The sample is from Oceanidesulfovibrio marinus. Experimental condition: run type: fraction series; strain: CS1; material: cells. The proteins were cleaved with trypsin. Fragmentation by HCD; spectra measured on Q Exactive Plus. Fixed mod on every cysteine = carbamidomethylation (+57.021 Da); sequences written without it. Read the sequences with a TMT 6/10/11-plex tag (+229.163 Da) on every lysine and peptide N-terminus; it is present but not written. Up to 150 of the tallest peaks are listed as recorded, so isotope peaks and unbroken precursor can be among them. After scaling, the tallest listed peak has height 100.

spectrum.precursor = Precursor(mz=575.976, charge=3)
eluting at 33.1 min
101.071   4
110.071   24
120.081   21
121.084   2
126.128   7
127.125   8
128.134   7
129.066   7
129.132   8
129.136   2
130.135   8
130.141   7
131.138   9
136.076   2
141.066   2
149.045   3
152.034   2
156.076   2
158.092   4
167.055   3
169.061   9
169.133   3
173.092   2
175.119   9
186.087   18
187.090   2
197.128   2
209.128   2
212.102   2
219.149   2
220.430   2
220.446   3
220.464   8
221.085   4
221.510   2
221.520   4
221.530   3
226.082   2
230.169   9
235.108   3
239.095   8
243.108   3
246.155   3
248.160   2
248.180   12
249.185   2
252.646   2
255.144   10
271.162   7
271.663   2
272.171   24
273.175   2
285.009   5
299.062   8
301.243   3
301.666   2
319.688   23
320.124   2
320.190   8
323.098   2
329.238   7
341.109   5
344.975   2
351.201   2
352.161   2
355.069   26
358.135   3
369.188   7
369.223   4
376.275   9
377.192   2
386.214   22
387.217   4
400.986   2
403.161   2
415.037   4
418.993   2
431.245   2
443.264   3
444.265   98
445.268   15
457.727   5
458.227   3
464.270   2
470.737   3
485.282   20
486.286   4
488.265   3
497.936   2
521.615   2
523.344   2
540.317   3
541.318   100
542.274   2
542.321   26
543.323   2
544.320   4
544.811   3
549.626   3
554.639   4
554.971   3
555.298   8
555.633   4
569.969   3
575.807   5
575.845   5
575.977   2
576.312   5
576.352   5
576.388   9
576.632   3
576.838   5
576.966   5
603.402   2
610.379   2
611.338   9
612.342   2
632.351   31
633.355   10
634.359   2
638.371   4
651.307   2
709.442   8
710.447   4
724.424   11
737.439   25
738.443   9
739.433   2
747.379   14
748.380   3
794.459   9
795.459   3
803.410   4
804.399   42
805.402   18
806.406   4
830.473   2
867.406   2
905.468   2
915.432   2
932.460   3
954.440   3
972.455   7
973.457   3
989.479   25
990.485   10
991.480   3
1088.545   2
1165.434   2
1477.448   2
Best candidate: VDPPVGQGDFVNPR, 0.99
Calculated mass: 1724.9049 Da; Share of listed intensity explained: 67%; Bond coverage: 13 of 13; From protein: Spore protein YkvP/CgeB glycosyl transferase-like domain-containing protein (DQK91_06600, A0A6P1ZIG8); Residues: 256-269; Organism: Oceanidesulfovibrio marinus; Precursor neutral mass: 1724.906 Da
Ion assignments: imm(Q) at 101.071 | imm(F) at 120.081 | imm(F) 13C at 121.084 | tag reporter at 126.128 | tag reporter at 127.125 | tag reporter at 128.134 | tag reporter at 129.132 | tag reporter at 129.136 | tag reporter at 130.135 | tag reporter at 130.141 | tag reporter at 131.138 | y1-NH3 at 158.092 | internal-PV-CO at 169.133 | y1 at 175.119 | internal-GQ at 186.087 | internal-GQ 13C at 187.090 | internal-PV at 197.128 | internal-NP at 212.102 | cleaved tag at 230.169 | internal-GQG at 243.108 | y2-NH3 at 255.144 | y2 at 272.171 | y2 13C at 273.175 | a1 at 301.243 | internal-GDF at 320.124 | b1 at 329.238 | internal-PPVG at 351.201 | internal-GQGD at 358.135 | y3-NH3 at 369.188 | y3 at 386.214 | y3 13C at 387.217 | b2 at 444.265 | b2 13C at 445.268 | y8-H2O^2 at 457.727 | y8-H2O^2 13C at 458.227 | y4 at 485.282 | y4 13C at 486.286 | b3 at 541.318 | b3 13C at 542.321 | b3 13C2 at 543.323 | precursor-H2O^3 at 569.969 | precursor^3 at 575.977 | a4 at 610.379 | y5 at 632.351 | y5 13C at 633.355 | y5 13C2 at 634.359 | b4 at 638.371 | a5 at 709.442 | a5 13C at 710.447 | b5 at 737.439 | b5 13C at 738.443 | y6 at 747.379 | y6 13C at 748.380 | b6 at 794.459 | b6 13C at 795.459 | y7 at 804.399 | y7 13C at 805.402 | y7 13C2 at 806.406 | y8-NH3 at 915.432 | y8 at 932.460 | y9-NH3 at 972.455 | y9-NH3 13C at 973.457 | y9 at 989.479 | y9 13C at 990.485 | y9 13C2 at 991.480 | y10 at 1088.545